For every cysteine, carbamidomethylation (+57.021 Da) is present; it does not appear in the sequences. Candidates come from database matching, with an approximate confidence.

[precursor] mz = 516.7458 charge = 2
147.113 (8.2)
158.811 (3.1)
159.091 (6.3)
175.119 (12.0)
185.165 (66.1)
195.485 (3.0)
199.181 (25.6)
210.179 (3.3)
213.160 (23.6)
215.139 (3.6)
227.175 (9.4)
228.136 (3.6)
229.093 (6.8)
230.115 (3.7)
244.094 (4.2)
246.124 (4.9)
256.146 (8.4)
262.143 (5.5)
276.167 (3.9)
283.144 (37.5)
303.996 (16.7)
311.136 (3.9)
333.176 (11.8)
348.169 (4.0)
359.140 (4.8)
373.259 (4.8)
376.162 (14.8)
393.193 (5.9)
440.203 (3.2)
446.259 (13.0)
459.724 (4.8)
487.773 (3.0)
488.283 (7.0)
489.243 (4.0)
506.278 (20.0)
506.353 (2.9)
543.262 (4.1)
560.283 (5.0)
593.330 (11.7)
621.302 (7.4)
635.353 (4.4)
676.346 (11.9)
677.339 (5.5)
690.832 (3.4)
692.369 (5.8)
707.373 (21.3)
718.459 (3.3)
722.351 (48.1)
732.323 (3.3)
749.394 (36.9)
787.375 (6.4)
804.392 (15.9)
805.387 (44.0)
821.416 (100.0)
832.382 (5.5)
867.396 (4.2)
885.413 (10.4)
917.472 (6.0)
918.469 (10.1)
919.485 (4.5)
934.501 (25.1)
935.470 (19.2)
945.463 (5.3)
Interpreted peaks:
175.119: y1
283.144: a2
311.136: b2
376.162: y3-NH3
393.193: y3
489.243: y4-NH3
506.278: y4
621.302: y5
722.351: y6
867.396: y7-H2O
885.413: y7
Call: FYTDLMSR (confidence 0.99)
Modified residues: none | Elemental formula: C46H69N11O14S | Intensity explained: 21% | Protein: CSC1-like protein 2 isoform X1 (tmem63ba, A0AC58H343) | Protein's organism: Danio rerio | Precursor neutral mass: 1031.477 Da | Residues the ladder does not order: M6-S7
Likely also present: ILEGMDVVR [z=2] - b2 227.175, y3 373.259, y4 488.283, y6 676.346, y7 805.387, y8 918.469

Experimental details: Sample from Danio rerio. Outer segments isolated from dissected retinae, sucrose gradient enrichment, iST kit digestion (trypsin), iRT spike-in; nanoLC C18 (M-Class) on Q Exactive HF-X, DDA top20 HCD, label-free quantification. The sample: material: photoreceptor outer segments (retina); genotype: bbs1 knockout; time: adult, 5 months; extract: sucrose gradient enriched outer segments. Enzyme: trypsin. Fragmentation used: HCD.